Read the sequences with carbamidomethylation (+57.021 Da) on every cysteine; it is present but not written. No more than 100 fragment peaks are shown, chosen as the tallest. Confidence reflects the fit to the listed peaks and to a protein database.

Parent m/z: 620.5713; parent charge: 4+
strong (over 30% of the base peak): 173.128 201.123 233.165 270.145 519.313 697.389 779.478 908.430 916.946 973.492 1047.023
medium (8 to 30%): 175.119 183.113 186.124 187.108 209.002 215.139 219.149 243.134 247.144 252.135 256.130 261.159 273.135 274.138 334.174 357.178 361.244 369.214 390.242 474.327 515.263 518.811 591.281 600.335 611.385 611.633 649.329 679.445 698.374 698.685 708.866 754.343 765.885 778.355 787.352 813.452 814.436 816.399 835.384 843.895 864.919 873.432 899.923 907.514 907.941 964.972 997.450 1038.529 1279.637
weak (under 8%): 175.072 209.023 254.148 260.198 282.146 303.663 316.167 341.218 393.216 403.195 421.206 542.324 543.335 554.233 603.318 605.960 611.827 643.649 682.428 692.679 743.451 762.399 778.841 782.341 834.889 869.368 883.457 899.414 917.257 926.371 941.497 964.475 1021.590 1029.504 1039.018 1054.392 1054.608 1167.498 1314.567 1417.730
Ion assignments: 916.946 is y16²⁺, 233.165 is internal FI-CO, 779.478 is y7, 973.492 is y17²⁺, 173.128 is a2, 1047.023 is y18²⁺, 908.430 is y16-NH3²⁺, 201.123 is b2, 270.145 is b3-H2O, 256.130 is internal SSV-H2O, 187.108 is internal SV, 907.941 is y16-H2O²⁺, 261.159 is internal FI, 361.244 is y3, 873.432 is y15²⁺, 649.329 is y17³⁺, 183.113 is b2-H2O, 334.174 is internal SVF, 219.149 is internal VF-CO, 964.972 is y17-NH3²⁺, 611.385 is y5, 708.866 is y12²⁺, 474.327 is y4, 274.138 is internal SSV, 247.144 is internal VF, 765.885 is y13²⁺, 390.242 is y7²⁺, 864.919 is y15-NH3²⁺, 369.214 is b4-H2O, 899.923 is b16²⁺+i, 778.355 is b14-NH3²⁺, 215.139 is internal LT, 611.633 is y16³⁺, 964.475 is y17-H2O²⁺, 260.198 is y2, 899.414 is b16²⁺, 316.167 is internal SVF-H2O, 682.428 is y6, 421.206 is internal SSVF, 175.072 is internal SS, 1021.590 is y9
Peptide: LSSVFISNTNHEENQPAHLTLK [99%]
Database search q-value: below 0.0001
Precursor neutral mass: 2478.256 Da
Stretches of unproven order: L1-S2, S3-V4, N8-T9, H11-E13, N14-Q15, L21-K22

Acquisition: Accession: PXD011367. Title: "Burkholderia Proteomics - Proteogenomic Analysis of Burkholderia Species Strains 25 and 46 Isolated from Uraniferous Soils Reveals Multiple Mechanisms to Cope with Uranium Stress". Organism(s): Burkholderia sp. H5.7(2011). Conditions of this sample: strain: SRS-46; genome: SAMN08567954; material: cells; treatment: uranyl nitrate; dose: 1000 µM uranium; time: 1 day; medium: 4 M medium with 0.04% yeast extract. Digestion protease: trypsin. Note that the instrument was Q Exactive.